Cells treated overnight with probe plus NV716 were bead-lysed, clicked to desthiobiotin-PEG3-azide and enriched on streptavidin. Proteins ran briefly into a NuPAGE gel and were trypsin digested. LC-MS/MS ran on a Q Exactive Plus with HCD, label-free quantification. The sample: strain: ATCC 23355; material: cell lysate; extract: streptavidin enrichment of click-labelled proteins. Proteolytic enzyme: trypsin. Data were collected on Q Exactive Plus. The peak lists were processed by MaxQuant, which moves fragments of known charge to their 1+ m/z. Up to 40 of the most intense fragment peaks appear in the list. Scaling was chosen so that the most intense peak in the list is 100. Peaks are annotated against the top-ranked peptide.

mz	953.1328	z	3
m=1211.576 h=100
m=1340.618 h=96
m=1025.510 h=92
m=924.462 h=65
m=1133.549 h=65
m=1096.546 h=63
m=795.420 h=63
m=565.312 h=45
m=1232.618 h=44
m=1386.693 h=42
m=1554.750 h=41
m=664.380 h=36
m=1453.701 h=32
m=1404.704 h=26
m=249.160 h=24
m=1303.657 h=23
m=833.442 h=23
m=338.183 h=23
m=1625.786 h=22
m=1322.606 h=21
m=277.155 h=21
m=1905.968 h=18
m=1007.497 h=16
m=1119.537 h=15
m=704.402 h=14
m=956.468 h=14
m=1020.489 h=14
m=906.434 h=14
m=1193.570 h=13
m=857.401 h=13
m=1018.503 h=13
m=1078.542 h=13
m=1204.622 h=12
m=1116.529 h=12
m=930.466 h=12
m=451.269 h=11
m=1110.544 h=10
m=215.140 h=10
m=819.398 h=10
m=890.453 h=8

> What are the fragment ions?
338.183 y2 +YR
451.269 y3 +L
565.312 y4 +N
664.380 y5 +V
795.420 y6 +M
924.462 y7 +E
1025.510 y8 +T
1096.546 y9 +A
1211.576 y10 +D
1340.618 y11 +E
1453.701 y12 +L
1554.750 y13 +T
1625.786 y14 +A
277.155 b2 +IY
704.402 b6
833.442 b7 +E
1133.549 b10 +GEN
1232.618 b11 +V
1303.657 b12 +A
1404.704 b13 +T
1007.497 y8-H2O
1078.542 y9-H2O
1193.570 y10-H2O
1322.606 y11-H2O
1116.529 b10-NH3
1386.693 b13-H2O
249.160 a2
1204.622 a11
215.140 TL internal

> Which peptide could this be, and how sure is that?
IYADKLEGENVATLEDATEMVNLYR 99%

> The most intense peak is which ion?
m/z 1211.576 represents y10, namely the last 10 residues (DATEMVNLYR), charge 1+.

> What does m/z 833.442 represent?
m/z 833.442 corresponds to b7, i.e. the first 7 residues (IYADKLE), charge 1+.

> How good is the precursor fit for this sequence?
m/z calculated: 953.1357. Resulting error: -3.0 ppm.

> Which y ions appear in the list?
y2, y3, y4, y5, y6, y7, y8, y9, y10, y11, y12, y13 and y14.